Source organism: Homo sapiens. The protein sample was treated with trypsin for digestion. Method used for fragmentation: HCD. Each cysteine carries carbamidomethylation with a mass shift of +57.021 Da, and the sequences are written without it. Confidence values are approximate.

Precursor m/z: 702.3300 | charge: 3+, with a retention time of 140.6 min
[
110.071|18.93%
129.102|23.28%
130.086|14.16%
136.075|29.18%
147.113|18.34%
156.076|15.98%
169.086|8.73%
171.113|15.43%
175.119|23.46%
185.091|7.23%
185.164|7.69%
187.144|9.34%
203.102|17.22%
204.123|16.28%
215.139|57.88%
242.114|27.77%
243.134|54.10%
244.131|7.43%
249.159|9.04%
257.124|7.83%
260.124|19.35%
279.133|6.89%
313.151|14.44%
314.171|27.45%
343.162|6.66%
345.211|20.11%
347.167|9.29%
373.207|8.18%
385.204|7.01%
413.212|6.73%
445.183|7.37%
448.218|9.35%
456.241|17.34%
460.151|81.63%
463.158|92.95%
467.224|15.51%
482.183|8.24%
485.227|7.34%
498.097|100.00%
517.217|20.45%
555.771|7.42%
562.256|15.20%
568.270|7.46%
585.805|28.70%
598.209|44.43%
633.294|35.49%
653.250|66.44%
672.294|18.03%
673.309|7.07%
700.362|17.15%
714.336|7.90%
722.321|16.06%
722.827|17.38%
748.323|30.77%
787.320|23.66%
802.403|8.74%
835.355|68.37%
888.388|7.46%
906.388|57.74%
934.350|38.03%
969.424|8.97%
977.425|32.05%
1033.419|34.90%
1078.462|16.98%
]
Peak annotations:
- 175.119: y1 +R
- 347.167: y3 +GD
- 448.218: y4 +T
- 562.256: y5 +N
- 633.294: y6 +A
- 748.323: y7 +D
- 835.355: y8 +S
- 906.388: y9 +A
- 977.425: y10 +A
- 1078.462: y11 +T
- 243.134: b2 +IQ(+0.98)
- 314.171: b3 +A
- 385.204: b4 +A
- 456.241: b5 +A
- 888.388: y9-H2O
- 445.183: y9-NH3++
- 722.321: y15-H2O++
- 722.827: y15-NH3++
- 215.139: a2
- 242.114: internal AST-H2O
- 244.131: internal ATA
- 260.124: internal AST
- 313.151: internal PTN
- 343.162: internal Q(+0.98)AAA
Possible identities:
  IQ(+0.98)AAASTPTNATAASDANTGDR	secure, 99%
Modified residues: deamidation on Q2; Error: +0.6 ppm; Matched intensity: 39%; Protein's organism: Homo sapiens; Neutral mass: 2103.968 Da; Residues whose order the peaks leave open: I1-Q2, S6-A11, G20-D21